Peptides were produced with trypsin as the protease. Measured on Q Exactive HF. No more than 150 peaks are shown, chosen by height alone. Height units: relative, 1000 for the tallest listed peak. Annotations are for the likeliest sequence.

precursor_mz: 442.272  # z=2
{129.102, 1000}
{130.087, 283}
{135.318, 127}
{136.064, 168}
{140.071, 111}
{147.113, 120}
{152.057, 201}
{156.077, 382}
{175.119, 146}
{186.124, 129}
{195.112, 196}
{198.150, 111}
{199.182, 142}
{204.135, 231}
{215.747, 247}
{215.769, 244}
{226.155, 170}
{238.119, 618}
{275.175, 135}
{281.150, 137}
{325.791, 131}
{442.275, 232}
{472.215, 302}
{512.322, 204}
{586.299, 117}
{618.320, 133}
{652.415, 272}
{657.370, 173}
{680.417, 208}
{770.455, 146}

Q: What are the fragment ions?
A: 147.113 (y1+ +K), 204.135 (y2+ +G), 275.175 (y3+ +A), 657.370 (y6+ +REP), 770.455 (y7+ +I), 512.322 (b4+), 680.417 (b6+ +PA), 129.102 (y1-H2O+), 130.087 (y1-NH3+), 186.124 (y2-H2O+), 199.182 (a2+), 652.415 (a6+), 442.275 (p++)

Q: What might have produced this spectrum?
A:
1. IIREPAGK 0.99

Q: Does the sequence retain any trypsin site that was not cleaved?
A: The sequence shows 1: after R3.

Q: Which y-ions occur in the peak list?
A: y1, y2, y3, y6 and y7.